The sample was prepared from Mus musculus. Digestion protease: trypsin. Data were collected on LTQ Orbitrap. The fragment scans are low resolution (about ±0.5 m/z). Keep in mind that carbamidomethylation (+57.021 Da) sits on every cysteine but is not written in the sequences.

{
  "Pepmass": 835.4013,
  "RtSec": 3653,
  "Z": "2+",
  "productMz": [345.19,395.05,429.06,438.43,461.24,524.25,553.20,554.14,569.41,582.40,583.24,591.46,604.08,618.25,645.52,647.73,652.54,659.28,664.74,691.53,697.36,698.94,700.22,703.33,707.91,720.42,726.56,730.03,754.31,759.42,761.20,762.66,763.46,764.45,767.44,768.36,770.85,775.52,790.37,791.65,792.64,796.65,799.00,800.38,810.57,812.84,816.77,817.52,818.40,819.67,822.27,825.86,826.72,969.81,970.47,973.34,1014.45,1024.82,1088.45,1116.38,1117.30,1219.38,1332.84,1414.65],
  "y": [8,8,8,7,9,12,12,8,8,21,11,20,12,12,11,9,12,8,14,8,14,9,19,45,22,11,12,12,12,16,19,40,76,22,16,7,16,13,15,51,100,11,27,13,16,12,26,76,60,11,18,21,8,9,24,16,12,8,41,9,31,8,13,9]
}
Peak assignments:
mz,ion
582.40,y5
697.36,y6
810.57,y7
970.47,y8
1117.30,y9
1414.65,y11
707.91,y11^2
553.20,b5
700.22,b6
973.34,b8
1088.45,b9
1219.38,b10
583.24,y5 isotope
Interpretation: AALCHFCIDMLNAK[Label:13C(6)]
Certainty: high, 99%
Not ruled out: none
Molecular formula: C65[13C]6H114N20O20S3; Theoretical neutral mass: 1668.7882 Da; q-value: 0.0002; Protein match: Alpha-soluble NSF attachment protein (Napa, Q9DB05); Position in protein: 209-222; Species: Mus musculus